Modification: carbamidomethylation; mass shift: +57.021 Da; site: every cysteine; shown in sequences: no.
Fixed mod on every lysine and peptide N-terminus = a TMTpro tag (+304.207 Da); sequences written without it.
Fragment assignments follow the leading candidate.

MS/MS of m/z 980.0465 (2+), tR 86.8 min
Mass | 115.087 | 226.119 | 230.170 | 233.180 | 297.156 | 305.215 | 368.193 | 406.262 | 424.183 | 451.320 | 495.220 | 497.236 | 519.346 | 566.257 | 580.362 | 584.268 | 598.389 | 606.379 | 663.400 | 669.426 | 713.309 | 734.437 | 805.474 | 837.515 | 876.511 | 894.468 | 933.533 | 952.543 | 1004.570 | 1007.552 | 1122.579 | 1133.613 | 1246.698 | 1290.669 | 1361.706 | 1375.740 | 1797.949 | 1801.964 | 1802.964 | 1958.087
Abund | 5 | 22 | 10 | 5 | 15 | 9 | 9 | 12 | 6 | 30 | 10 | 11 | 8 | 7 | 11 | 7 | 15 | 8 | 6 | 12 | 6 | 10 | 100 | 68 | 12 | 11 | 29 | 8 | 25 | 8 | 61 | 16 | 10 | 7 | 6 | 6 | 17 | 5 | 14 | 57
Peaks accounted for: 451.320 = y1; 598.389 = y2; 669.426 = y3; 837.515 = y5; 952.543 = y6; 406.262 = b1; 519.346 = b2; 606.379 = b3; 663.400 = b4; 734.437 = b5; 894.468 = b6; 1007.552 = b7; 1122.579 = b8; 1290.669 = b10; 1361.706 = b11; 305.215 = tag ion
Best hit: TLSGACLDPAAFK
Posterior probability: 99%
Lower-ranked matches: none
Molecular formula: C75[13C]14H145N17[15N]4O25S
Calculated monoisotopic mass: 1958.0792 Da
Error: -0.4 ppm
Intensity explained: 40%
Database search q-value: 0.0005
Observed mass: 1958.078 Da
Order not shown by the fragments: P9-A10

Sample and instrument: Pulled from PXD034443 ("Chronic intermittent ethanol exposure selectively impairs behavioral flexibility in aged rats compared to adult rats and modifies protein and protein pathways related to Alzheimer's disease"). The origin of the sample is Rattus norvegicus. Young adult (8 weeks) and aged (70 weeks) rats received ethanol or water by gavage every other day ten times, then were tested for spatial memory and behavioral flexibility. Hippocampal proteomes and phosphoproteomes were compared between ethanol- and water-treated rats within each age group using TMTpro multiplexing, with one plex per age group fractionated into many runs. Protease used: trypsin. Recorded on Q Exactive HF.